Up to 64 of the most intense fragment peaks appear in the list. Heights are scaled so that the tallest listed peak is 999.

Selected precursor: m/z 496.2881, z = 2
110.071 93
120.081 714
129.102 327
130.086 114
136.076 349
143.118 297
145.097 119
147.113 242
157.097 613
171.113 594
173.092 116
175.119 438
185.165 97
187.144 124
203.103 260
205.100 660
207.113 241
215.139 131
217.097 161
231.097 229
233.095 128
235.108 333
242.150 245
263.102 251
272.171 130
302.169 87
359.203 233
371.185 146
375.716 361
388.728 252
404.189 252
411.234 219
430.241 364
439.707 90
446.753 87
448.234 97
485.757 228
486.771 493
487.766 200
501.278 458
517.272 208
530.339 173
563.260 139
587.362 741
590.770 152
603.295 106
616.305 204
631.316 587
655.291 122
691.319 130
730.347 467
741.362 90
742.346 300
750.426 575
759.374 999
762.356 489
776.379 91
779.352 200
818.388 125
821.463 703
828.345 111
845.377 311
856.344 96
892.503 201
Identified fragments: 175.12 y1 +R | 530.34 y4 +GK[Carbamidomethyl]L | 587.36 y5 +G | 750.43 y6 +Y | 375.72 y6^2+ | 821.46 y7 +A | 411.23 y7^2+ | 892.50 y8 +A | 446.75 y8^2+ | 171.11 b2 +VA | 242.15 b3 +A | 143.12 a2 | 136.08 Y immonium
Best match: VAAYGGK[Carbamidomethyl]LR, probability 0.70
Measured neutral mass: 990.562 Da

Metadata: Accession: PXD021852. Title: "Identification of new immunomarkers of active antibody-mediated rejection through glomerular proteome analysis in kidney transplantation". The sample material stems from Homo sapiens. Recorded for this sample: material: laser-microdissected glomeruli from FFPE kidney allograft biopsy. Digest: trypsin. Acquired on Orbitrap Fusion Lumos.